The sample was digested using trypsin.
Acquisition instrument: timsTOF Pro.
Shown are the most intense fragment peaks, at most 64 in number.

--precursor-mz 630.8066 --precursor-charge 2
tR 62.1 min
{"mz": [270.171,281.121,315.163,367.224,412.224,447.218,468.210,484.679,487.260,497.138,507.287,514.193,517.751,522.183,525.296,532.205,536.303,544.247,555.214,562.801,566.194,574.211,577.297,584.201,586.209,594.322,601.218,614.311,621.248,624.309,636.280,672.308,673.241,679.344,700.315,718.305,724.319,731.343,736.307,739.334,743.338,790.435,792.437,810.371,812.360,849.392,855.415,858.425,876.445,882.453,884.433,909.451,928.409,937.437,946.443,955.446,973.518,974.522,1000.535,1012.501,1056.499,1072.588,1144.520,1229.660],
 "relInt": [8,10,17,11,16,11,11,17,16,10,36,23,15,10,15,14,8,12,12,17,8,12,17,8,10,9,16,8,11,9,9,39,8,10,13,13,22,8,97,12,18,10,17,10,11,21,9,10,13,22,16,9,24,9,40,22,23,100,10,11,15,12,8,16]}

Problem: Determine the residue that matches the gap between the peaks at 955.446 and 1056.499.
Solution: A gap of 101.053 fits threonine (T), residue mass 101.048.

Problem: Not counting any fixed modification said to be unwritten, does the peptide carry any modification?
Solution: Yes, it carries oxidation on M9.

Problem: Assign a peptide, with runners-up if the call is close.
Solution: GGSLPLPDM[Oxidation]ATSV [confident]

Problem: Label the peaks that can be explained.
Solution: 736.307 y(7), 946.443 y(9), 672.308 y(7)-CH4SO, 507.287 b(6)-H2O, 882.453 y(9)-CH4SO, 955.446 b(10), 849.392 y(8), 315.163 b(4), 1056.499 b(11), 525.296 b(6), 532.205 int. PDM[Oxidation]AT, 718.305 y(7)-H2O, 621.248 y(6)-H2O, 937.437 b(10)-H2O

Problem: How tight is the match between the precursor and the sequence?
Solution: The calculated m/z comes out at 630.8107, for an error of -6.4 ppm.